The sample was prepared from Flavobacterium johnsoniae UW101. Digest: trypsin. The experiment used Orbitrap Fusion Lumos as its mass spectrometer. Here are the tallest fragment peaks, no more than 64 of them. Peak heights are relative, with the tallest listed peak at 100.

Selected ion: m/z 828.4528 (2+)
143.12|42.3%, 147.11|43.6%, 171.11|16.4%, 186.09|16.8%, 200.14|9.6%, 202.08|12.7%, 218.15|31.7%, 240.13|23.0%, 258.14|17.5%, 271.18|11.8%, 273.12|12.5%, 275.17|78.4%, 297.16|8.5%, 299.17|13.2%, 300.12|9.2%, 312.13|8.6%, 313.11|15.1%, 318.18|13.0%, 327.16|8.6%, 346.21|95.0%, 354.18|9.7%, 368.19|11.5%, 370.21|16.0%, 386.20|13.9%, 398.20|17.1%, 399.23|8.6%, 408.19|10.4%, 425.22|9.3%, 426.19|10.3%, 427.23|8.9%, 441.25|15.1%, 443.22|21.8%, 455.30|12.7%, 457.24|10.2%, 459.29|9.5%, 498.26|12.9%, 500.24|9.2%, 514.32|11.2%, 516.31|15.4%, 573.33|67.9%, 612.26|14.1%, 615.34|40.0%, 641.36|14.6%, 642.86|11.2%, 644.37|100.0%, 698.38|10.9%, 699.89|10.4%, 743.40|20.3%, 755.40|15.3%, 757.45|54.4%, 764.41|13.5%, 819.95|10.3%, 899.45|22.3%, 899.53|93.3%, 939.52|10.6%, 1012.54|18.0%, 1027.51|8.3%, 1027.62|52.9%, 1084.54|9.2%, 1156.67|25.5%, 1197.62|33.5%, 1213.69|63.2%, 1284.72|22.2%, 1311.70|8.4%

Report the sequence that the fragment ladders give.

Precursor m/z 828.4528, charge 2+, neutral mass 1654.891 Da.

y series (read from the C-terminus; start 19.018, water plus a proton):
y1 147.11: +128.09 = K
y2 218.15: +71.04 = A
y3 275.17: +57.02 = G
y4 346.21: +71.04 = A
y5 459.29: +113.08 = L/I
y6 516.31: +57.02 = G
y7 573.33: +57.02 = G
y8 644.37: +71.04 = A
y9 757.45: +113.08 = L/I
y11 899.53: +142.08 = perhaps A + A
y12 1027.62: +128.09 = K
y13 1156.67: +129.05 = E
y14 1213.69: +57.02 = G
y15 1284.72: +71.03 = A
Mass difference, last y ion to MH+: 371.18 = an unread stretch

b-ion series, N-terminus onward, starting at 1.007 (a proton):
b2 171.11: +170.10 = tentatively A + V, or G + L/I, order unknown
b3 258.14: +87.03 = S
b5 443.22: +185.08 = tentatively A + N, or G + Q, order unknown
b6 500.24: +57.02 = G
b(n) 899.45: +399.21 = an unread stretch
b(n) 1012.54: +113.09 = L/I
b(n) 1197.62: +185.08 = tentatively A + N, or G + Q, order unknown

From b 258.14, y 1284.72 and the neutral mass: 114.05 = N

Together the steps give <gap 170.10>SNAGEK<gap 142.08>LAGGLAGAK, with each open stretch written as its mass. L is written for L/I.

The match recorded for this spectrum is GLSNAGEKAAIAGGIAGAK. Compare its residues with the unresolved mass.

GL weighs 170.106, for the gap of 170.10.
AA weighs 142.074, for the gap of 142.08.
Total: 1654.900 Da calculated, 1654.891 Da from the precursor.

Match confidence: 0.99
Ion assignments: 644.37 is y8; 346.21 is y4; 899.53 is y11; 275.17 is y3; 573.33 is y7; 1213.69 is y14; 757.45 is y9; 1027.62 is y12; 147.11 is y1; 143.12 is a2; 1197.62 is b14; 218.15 is y2; 1156.67 is y13; 240.13 is b3-H2O; 899.45 is b10; 1284.72 is y15; 443.22 is b5; 743.40 is y17²⁺; 1012.54 is b11; 258.14 is b3; 186.09 is internal NA; 171.11 is b2; 516.31 is y6; 755.40 is b18²⁺; 612.26 is b7-NH3; 386.20 is internal LSNA; 299.17 is internal IAGG; 498.26 is b11-NH3²⁺; 202.08 is internal SN; 273.12 is internal SNA; 271.18 is internal KAA; 514.32 is y12²⁺; 642.86 is y15²⁺; 699.89 is y16²⁺; 819.95 is p-NH3²⁺; 426.19 is b5-NH3; 354.18 is b4-H2O; 200.14 is y2-H2O; 459.29 is y5; 425.22 is b5-H2O; 500.24 is b6